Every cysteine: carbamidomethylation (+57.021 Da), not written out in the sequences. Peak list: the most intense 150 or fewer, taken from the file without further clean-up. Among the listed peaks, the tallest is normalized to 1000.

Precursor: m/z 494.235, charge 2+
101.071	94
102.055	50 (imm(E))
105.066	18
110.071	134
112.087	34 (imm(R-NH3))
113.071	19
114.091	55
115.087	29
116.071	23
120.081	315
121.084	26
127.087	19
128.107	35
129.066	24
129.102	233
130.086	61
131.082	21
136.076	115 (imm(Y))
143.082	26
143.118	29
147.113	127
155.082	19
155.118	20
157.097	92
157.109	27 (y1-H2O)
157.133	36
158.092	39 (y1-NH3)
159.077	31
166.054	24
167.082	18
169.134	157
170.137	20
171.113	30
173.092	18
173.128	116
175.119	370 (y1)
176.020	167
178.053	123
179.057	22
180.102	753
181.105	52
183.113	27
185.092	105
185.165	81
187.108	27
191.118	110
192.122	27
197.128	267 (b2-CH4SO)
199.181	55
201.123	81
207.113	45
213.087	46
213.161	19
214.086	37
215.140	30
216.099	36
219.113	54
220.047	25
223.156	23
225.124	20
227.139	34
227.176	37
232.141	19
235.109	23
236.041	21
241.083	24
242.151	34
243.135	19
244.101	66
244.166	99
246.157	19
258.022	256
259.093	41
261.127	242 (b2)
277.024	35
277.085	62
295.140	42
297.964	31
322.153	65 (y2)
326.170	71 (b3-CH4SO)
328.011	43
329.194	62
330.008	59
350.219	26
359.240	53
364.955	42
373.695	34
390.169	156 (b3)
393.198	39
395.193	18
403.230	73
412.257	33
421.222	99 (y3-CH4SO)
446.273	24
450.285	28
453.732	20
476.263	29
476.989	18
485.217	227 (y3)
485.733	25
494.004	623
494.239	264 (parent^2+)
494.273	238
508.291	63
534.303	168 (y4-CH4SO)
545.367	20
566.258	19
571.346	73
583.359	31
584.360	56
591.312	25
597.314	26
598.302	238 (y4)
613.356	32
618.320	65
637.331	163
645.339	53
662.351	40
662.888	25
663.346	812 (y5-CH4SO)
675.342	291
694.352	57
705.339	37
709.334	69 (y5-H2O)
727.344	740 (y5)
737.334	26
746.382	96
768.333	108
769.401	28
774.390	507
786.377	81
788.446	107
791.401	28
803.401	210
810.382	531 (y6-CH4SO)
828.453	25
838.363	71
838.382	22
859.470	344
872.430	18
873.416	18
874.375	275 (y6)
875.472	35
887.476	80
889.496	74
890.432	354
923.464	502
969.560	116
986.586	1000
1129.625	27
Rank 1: LM(+15.99)ELYM(+15.99)R
Confidence: 0.99
Calculated mass: 986.4565 Da | Matched intensity: 30% | Cleavages seen: 6 of 6 | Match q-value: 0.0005 | Order not shown by the fragments: none

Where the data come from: Sampled organism(s): Nicotiana benthamiana. Experimental condition: material: leaf nuclear fractions and isolated Cajal bodies; extract: fluorescence-activated sorted nuclei and particles, crosslink reversed; method: label-free, Orbitrap Exploris 480, top20 HCD; pooled peak list. Digested with trypsin. Processing: isotope clusters collapsed and converted to charge 1; other peaks left as measured.